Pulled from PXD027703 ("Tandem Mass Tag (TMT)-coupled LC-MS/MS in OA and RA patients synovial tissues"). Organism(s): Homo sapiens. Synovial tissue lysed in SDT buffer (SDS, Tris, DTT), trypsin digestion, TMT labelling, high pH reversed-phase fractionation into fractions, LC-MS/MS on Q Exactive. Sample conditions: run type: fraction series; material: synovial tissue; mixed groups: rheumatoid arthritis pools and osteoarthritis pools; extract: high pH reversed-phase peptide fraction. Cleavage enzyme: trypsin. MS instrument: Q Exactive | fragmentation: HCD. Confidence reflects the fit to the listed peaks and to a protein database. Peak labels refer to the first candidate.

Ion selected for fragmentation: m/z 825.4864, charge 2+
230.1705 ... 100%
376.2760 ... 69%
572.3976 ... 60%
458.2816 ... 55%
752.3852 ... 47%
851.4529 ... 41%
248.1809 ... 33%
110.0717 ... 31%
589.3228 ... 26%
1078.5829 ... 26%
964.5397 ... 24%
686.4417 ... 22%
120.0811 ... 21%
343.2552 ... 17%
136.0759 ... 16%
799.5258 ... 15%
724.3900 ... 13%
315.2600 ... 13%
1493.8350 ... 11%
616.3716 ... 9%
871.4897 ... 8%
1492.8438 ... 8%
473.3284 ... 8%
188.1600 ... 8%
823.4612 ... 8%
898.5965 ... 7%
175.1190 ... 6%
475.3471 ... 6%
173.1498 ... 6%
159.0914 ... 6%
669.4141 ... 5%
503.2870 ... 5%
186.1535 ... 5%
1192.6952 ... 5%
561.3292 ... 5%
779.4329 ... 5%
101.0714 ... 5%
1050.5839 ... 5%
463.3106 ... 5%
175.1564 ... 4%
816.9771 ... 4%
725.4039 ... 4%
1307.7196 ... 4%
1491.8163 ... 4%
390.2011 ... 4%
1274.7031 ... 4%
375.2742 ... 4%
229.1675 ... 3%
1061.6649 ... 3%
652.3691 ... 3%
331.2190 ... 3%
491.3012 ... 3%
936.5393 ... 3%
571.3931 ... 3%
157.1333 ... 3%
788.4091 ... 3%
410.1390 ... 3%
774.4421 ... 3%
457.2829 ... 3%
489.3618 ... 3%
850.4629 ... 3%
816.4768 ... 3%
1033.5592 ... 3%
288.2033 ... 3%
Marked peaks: 376.2760 y1 +K(tmt) | 475.3471 y2 +V | 572.3976 y3 +P | 686.4417 y4 +N | 799.5258 y5 +L | 898.5965 y6 +V | 1061.6649 y7 +Y | 1192.6952 y8 +M | 1307.7196 y9 +D | 343.2552 b1 +(tmt)-L | 458.2816 b2 +D | 589.3228 b3 +M | 752.3852 b4 +Y | 851.4529 b5 +V | 964.5397 b6 +L | 1078.5829 b7 +N | 1274.7031 b9 +PV | 669.4141 y4-NH3 | 315.2600 a1 | 561.3292 a3 | 724.3900 a4 | 823.4612 a5 | 936.5393 a6 | 1050.5839 a7 | 816.9771 precursor-NH3++ | 410.1390 internal DMY | 136.0759 Imm-Y | 230.1705 whole tag
Candidate: (tmt)-LDMYVLNPVK(tmt)
Conf.: near certain
Chemical formula: C71[13C]8H130N14[15N]2O19S | Theoretical neutral mass: 1648.9628 Da | Precursor error: -2.8 ppm | Matched intensity: 72% | Bonds covered: 9 of 9 | Protein: Microtubule-associated protein 1A (MAP1A, P78559) | Neutral mass: 1648.958 Da | Residues the ladder does not order: none